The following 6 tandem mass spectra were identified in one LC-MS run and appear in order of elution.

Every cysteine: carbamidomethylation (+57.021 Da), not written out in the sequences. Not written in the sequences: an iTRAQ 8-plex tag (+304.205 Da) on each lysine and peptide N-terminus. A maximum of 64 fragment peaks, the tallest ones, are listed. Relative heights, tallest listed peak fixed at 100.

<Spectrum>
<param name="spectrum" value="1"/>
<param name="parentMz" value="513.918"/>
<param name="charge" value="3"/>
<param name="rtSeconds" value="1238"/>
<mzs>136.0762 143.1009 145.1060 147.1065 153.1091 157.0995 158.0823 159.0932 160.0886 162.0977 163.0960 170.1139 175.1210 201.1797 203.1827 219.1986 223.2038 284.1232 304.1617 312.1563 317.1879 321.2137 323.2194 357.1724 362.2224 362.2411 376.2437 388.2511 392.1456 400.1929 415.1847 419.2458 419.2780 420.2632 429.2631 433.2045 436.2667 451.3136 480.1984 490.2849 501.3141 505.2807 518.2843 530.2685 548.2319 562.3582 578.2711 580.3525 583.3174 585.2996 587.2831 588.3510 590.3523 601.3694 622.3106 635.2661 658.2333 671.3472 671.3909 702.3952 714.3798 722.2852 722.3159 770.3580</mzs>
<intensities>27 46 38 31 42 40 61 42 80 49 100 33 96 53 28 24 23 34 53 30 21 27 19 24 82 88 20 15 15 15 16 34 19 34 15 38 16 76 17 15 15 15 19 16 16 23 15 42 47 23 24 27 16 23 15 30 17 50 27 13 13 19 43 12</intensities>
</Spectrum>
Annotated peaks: 175.1210 is y1 | 304.1617 is y2 | 362.2411 is b1 | 433.2045 is y3 | 548.2319 is y4 | 635.2661 is y5 | 722.2852 is y6
ID: GPPDFSSDEER
Conf.: almost certain, 99%
Competing matches: none close
Theoretical neutral mass: 1538.7156 Da
Protein's organism: Felis catus

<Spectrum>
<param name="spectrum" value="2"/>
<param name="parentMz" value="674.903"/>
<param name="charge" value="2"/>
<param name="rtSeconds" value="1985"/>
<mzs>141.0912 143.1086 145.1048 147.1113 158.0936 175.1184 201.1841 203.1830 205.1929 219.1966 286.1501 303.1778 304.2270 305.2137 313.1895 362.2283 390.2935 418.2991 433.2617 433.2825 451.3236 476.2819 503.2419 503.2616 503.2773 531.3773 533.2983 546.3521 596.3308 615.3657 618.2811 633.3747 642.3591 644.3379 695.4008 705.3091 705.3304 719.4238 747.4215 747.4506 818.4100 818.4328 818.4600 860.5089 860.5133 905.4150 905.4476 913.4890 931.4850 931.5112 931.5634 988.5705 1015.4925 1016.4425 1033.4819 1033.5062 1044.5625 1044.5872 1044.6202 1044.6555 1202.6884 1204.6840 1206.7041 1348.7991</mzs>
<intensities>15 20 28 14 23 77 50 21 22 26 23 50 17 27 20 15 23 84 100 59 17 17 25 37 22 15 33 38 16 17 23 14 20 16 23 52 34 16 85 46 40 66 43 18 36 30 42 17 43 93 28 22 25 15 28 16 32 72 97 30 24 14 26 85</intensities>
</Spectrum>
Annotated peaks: 158.0936 is y1-17 | 175.1184 is y1 | 305.2137 is intact tag | 418.2991 is b1 | 476.2819 is y4 | 531.3773 is b2 | 533.2983 is y5 | 644.3379 is y6-18 | 818.4328 is y8 | 931.5112 is y9 | 1348.7991 is prec
ID: LLGVEGSTLR
Conf.: almost certain, 99%
Competing matches: none close
Theoretical neutral mass: 1347.8029 Da
Protein's organism: Felis catus

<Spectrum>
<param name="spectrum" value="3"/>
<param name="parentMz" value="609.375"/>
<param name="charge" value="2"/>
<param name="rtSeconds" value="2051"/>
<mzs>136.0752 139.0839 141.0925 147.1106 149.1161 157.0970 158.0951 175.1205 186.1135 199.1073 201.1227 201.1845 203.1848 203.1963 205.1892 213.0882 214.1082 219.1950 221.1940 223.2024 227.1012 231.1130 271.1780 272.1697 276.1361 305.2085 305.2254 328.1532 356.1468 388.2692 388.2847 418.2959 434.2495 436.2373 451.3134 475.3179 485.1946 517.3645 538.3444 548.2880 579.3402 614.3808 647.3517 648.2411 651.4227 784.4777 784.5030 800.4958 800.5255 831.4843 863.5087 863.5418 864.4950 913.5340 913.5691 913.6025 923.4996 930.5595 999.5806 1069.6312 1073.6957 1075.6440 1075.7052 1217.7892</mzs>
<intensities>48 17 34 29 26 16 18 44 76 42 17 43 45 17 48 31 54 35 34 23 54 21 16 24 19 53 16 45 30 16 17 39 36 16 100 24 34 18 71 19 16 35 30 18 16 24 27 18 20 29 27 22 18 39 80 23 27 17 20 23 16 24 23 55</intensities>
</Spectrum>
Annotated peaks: 158.0951 is y1-17 | 175.1205 is y1 | 271.1780 is y2-17 | 434.2495 is b1 | 548.2880 is b2 | 784.5030 is y7 | 831.4843 is b5 | 913.5340 is b6-17 | 930.5595 is b6
ID: ENVLAVIR
Conf.: highly likely, 90%
Competing matches: none close
Theoretical neutral mass: 1216.7446 Da
Protein's organism: Felis catus

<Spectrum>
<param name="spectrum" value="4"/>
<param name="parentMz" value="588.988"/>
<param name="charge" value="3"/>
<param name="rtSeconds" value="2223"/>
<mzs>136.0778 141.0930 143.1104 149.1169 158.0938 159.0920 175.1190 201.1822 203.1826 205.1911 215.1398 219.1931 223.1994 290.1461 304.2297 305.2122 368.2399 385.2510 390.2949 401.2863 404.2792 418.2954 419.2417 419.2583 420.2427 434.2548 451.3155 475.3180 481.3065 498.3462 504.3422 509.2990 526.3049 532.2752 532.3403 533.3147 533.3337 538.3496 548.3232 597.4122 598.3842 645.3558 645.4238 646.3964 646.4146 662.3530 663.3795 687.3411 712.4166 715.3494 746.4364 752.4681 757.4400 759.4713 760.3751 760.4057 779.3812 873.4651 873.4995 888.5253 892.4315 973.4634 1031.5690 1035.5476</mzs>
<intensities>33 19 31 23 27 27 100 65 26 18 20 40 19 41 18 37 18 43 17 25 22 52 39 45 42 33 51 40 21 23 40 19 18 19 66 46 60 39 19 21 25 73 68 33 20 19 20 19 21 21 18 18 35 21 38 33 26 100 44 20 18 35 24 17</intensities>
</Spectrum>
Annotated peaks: 158.0938 is y1-17 | 175.1190 is y1 | 305.2122 is intact tag | 385.2510 is y3 | 418.2954 is b1 | 475.3180 is b2 | 481.3065 is y4-17 | 498.3462 is y4 | 597.4122 is y5 | 645.4238 is b4 | 757.4400 is y6
ID: LGIGM[Oxidation]DTCVIPLR
Conf.: almost certain, 98%
Competing matches: none close
Theoretical neutral mass: 1763.9581 Da
Protein's organism: Felis catus

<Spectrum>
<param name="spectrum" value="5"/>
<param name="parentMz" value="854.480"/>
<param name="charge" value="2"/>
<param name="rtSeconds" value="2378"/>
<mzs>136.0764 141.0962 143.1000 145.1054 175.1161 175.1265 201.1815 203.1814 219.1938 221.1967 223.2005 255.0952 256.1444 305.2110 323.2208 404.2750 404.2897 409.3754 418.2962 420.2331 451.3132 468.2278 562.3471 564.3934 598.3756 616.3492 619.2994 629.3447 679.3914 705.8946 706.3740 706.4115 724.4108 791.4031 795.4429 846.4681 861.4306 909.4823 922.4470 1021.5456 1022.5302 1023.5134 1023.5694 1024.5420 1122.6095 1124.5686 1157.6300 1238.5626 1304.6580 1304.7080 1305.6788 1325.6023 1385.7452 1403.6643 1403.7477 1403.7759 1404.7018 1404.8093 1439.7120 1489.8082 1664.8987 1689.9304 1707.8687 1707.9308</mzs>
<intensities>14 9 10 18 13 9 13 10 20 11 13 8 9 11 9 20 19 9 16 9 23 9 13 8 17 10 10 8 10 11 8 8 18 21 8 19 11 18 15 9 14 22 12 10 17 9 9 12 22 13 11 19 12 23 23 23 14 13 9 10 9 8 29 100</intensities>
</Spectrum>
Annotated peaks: 175.1161 is y1 | 404.2750 is b1 | 679.3914 is b3 | 1021.5456 is b6
ID: VFQNEVLGTLQR
Conf.: highly likely, 90%
Competing matches: none close
Theoretical neutral mass: 1706.9622 Da
Protein's organism: Felis catus

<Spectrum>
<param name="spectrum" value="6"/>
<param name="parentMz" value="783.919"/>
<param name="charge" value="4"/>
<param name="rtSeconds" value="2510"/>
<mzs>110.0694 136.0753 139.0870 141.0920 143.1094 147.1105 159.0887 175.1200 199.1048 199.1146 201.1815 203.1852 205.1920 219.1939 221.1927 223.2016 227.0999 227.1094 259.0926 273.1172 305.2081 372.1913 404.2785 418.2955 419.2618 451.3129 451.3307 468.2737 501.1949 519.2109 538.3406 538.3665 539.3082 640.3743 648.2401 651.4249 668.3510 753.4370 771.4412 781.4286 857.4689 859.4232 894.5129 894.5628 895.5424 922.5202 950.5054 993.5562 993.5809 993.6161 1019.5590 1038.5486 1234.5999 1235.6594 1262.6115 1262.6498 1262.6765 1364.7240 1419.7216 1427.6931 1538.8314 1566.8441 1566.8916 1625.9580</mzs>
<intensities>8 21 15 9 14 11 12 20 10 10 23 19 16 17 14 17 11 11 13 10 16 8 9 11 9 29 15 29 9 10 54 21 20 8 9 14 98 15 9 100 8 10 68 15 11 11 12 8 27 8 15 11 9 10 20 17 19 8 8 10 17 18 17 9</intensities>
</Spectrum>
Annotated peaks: 136.0753 is imm(Y) | 199.1048 is int. PE-28 | 227.0999 is int. PE | 273.1172 is int. SQG | 305.2081 is intact tag | 451.3129 is y1 | 468.2737 is b1 | 538.3406 is y2 | 539.3082 is b2 | 648.2401 is int. PEYEE | 651.4249 is y3 | 668.3510 is b3 | 753.4370 is a4 | 781.4286 is b4 | 894.5129 is b5 | 993.5809 is b6 | 1038.5486 is y6 | 1427.6931 is y9
ID: YAELLVSQGVVNQPEYEEEISK
Conf.: almost certain, 99%
Competing matches: none close
Theoretical neutral mass: 3131.6488 Da
Protein's organism: Felis catus

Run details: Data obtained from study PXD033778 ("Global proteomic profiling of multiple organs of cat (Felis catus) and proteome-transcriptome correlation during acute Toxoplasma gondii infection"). Species: Felis catus. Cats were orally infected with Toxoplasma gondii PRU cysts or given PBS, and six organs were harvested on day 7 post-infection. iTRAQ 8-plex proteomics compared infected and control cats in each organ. Recorded for this sample: time: 7 days post-infection. Proteins were proteolysed with trypsin. Acquired on TripleTOF 5600.